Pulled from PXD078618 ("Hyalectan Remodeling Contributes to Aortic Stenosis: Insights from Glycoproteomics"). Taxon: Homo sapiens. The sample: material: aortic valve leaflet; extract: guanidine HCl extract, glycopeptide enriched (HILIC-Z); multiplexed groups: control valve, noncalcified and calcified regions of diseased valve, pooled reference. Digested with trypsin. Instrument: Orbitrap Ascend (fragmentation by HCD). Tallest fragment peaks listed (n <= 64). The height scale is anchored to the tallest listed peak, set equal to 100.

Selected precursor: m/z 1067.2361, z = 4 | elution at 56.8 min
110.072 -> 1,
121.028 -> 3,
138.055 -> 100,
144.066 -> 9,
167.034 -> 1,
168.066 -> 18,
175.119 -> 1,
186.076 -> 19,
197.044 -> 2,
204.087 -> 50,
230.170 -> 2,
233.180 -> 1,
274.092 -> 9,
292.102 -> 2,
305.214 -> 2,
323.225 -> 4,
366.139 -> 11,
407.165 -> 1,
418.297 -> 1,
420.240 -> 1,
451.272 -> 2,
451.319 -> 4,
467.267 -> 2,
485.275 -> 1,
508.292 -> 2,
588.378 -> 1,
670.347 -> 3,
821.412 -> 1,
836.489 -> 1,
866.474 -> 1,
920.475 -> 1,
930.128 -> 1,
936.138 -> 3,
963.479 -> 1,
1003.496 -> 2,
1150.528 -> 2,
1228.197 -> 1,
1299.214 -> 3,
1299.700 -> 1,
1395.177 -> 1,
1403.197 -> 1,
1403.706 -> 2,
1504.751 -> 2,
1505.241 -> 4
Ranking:
- [+304.2071]-DQC[+57.0215]IVDDITYNVNDTFHK[+304.2071], glycosylated (about 1461 Da of glycan, composition uncertain) 90%
Peak assignments:
110.072 → imm(H)
138.055 → ox HexNAc fragment
144.066 → ox HexNAc fragment
168.066 → ox HexNAc-2H2O
186.076 → ox HexNAc-H2O
204.087 → ox HexNAc
305.214 → intact tag
366.139 → ox HexHexNAc
420.240 → b1
451.319 → y1
588.378 → y2
821.412 → b4
836.489 → y4
920.475 → b5
1003.496 → Y1^3
1150.528 → b7
1403.197 → Y0^2
1403.706 → Y0^2+i
1504.751 → Y1^2
1505.241 → Y1^2+i